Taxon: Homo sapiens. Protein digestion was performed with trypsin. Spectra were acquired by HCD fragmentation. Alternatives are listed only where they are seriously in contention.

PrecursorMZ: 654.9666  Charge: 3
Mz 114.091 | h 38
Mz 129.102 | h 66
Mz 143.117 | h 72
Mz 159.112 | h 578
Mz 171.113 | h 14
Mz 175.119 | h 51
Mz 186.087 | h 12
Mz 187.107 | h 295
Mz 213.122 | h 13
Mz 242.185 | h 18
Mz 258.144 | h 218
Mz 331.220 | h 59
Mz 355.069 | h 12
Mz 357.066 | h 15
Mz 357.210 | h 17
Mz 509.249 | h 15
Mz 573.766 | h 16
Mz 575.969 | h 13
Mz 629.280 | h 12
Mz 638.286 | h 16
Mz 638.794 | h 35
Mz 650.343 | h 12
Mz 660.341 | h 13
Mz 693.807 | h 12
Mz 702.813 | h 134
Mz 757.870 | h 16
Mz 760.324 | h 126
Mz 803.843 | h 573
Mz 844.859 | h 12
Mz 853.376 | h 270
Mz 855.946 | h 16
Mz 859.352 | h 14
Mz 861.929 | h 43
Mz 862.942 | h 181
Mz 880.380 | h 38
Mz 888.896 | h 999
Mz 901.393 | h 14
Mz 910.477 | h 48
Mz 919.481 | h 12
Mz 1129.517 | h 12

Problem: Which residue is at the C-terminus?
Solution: It is arginine (R).

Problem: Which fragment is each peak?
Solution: {"y1": 175.119, "y2": 331.220, "y5": 660.341, "y8^2": 509.249, "y9^2": 573.766, "y10^2": 638.286, "y11^2": 702.813, "y12^2": 760.324, "y13^2": 803.843, "y14^2": 853.376, "y15^2": 888.896, "b2": 187.107, "b3": 258.144, "b4": 357.210, "y7-NH3": 901.393, "y9-NH3": 1129.517, "y11-H2O^2": 693.807, "y14-NH3^2": 844.859, "y15-NH3^2": 880.380, "a2": 159.112, "internal VA-CO": 143.117, "internal VA": 171.113}

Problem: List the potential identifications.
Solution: SVAVSDEEEVEEEAERR
Probability correct: 99%

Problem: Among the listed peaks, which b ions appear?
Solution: b2, b3 and b4.